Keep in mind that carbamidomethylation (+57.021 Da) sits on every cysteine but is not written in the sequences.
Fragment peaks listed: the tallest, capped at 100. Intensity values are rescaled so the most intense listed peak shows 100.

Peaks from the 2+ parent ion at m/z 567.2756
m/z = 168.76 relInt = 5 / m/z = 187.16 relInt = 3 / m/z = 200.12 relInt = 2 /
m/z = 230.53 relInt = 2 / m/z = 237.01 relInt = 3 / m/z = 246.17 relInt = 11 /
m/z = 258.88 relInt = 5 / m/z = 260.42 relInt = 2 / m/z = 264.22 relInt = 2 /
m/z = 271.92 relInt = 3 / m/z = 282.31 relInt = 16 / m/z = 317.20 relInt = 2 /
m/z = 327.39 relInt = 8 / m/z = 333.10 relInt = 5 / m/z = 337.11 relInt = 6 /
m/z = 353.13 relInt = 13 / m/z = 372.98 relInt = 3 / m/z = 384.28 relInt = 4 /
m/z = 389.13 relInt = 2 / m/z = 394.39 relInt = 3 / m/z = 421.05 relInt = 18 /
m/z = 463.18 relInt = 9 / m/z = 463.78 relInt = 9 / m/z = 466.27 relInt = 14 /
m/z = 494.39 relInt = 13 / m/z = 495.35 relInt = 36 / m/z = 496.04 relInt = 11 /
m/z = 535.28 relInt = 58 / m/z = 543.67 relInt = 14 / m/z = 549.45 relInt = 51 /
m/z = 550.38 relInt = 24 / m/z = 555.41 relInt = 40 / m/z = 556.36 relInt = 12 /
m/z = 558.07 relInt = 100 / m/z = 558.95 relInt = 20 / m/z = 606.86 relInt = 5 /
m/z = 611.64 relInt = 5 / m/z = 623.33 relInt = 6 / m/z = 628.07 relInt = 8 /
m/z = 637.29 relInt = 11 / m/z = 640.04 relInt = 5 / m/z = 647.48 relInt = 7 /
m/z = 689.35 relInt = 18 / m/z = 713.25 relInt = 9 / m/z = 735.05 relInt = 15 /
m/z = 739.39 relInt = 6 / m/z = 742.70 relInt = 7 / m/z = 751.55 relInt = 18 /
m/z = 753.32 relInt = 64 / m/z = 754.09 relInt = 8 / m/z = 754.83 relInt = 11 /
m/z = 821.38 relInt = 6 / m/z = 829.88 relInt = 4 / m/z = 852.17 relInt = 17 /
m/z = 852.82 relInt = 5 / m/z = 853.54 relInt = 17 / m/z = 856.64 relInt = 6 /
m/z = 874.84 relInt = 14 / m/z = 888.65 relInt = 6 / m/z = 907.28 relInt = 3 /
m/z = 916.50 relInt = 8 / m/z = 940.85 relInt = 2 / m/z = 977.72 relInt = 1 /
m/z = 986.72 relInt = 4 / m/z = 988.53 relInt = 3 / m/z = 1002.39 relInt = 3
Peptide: GSHVLSCM[Oxidation]VK
Chance of being right: 95%
PTMs: oxidation on M8; Chemical formula: C46H80N14O15S2; Theoretical neutral mass: 1132.5369 Da; Precursor error: -0.2 ppm; Backbone bonds with an ion: 4 of 9; Precursor neutral mass: 1132.537 Da; Residues the ladder does not order: G1-S2, L5-M8, V9-K10
Labelled peaks: y2 (246.17); b3-H2O (264.22); b3 (282.31); a4 (353.13); a5 (466.27); b5 or b9^2+ (494.39); y8^2+ (495.35); y4-H2O (535.28); prec-H2O^2+ (558.07); y5-NH3 (623.33); y6 (753.32)

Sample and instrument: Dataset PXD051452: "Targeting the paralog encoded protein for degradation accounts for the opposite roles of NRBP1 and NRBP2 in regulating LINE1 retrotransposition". Derived from Homo sapiens. Sample details: strain: MCF-7; material: cells; extract: immunoprecipitate, in-gel trypsin digest. The proteins were cleaved with trypsin. Fragment masses are of low resolution, good to about 0.5 m/z.